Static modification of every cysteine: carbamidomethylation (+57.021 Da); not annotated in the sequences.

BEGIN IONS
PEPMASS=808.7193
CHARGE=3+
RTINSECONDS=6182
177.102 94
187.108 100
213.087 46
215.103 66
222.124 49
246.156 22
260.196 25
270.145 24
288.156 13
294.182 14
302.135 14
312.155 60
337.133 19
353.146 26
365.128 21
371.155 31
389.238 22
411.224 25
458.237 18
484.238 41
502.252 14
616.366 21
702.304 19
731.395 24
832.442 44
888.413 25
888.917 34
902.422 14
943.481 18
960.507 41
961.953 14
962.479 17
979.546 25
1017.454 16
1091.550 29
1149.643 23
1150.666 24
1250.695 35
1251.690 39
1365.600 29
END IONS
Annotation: a2 187.108; b2 215.103; internal PDV 312.155; internal PD 213.087; y7 832.442; y8 960.507; b5-H2O 484.238; y15^2 M+1 888.917; b4-H2O 371.155; y9 1091.550; y11 1365.600; y15^2 888.413; y2 260.196; internal PDVV 411.224; y6 731.395; internal SSL-H2O 270.145; y3 389.238; y5 616.366; y8-NH3 943.481; y16^2 961.953; b3 302.135; b5 502.252; internal SSL 288.156
Best candidate: DVSSLFPDVVNCMQTDNLELK
Confidence in the match: very high
Modified residues: only the fixed ones; Formula: C103H166N26O37S2; Cleavages seen: 12 of 20; From protein: AP-2 complex subunit beta (Ap2b1, Q9DBG3); Position in protein: 46-66; Order not shown by the fragments: D1-V2, S4-L5, P7-V10, N11-C12, N17-L18, L20-K21

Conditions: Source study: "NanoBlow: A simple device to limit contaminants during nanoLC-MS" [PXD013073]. The sample was taken from Mus musculus. The sample: material: brain tryptic digest; dose: 100 ng peptide injected. Protease for the digest: trypsin. Precursors were fragmented using HCD; instrument: Q Exactive.